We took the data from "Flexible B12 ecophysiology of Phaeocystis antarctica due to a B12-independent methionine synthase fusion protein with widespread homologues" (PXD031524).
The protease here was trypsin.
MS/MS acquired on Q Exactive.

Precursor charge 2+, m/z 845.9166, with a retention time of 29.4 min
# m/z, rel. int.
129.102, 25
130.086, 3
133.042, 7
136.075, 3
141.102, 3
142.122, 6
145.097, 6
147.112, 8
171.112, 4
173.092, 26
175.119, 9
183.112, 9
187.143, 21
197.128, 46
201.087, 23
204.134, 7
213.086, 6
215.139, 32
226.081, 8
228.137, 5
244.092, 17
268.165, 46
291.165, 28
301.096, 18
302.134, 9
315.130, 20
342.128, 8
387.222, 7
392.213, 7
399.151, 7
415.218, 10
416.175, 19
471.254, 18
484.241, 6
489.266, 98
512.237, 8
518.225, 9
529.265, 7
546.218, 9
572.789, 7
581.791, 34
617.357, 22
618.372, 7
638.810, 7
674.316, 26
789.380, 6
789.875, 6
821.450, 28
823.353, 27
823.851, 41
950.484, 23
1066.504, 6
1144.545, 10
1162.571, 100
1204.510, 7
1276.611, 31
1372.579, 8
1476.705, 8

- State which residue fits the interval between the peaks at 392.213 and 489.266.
  Peak-to-peak difference 97.053; matches proline (P), residue mass 97.053.

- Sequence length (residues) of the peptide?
  It has 16 residues.

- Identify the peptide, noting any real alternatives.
  ITAENPDEGFKPTSGK
Estimated confidence: near certain

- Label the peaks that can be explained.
  y_11 at 1162.571, y_5 at 489.266, b_3-H2O at 268.165, b_2-H2O at 197.128, y_11++ at 581.791, b_2 at 215.139, y_12 at 1276.611, y_3 at 291.165, y_8 at 821.450, int(PDEGFK) at 674.316, int(TA) at 173.092, y_1-H2O at 129.102, y_9 at 950.484, int(AE) at 201.087, y_6 at 617.357, a_2 at 187.143, int(AEN) at 315.130, int(TAEN) at 416.175, y_5-H2O at 471.254, int(EN) at 244.092, b_4 at 415.218, int(TAE) at 302.134, int(PDEGF) at 546.218, y_1 at 147.112, int(PDE) at 342.128, y_14 at 1476.705, int(EN-H2O) at 226.081, b_5-NH3 at 512.237, b_5 at 529.265, a_4 at 387.222, y_11-H2O++ at 572.789, y_4 at 392.213, y_12++ at 638.810, int(PDEG) at 399.151, y_2 at 204.134, y_15++ isotope at 789.875, int(TA-CO) at 145.097, y_15++ at 789.380, int(PD) at 213.086, y_1-NH3 at 130.086

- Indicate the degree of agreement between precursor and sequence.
  Compared with the calculated m/z (845.9178), the error amounts to -1.4 ppm.

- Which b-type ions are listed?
  b2, b4 and b5.

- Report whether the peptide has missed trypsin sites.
  Zero missed sites.

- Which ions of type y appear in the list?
  y1, y2, y3, y4, y5, y6, y8, y9, y11, y12, y14 and y15.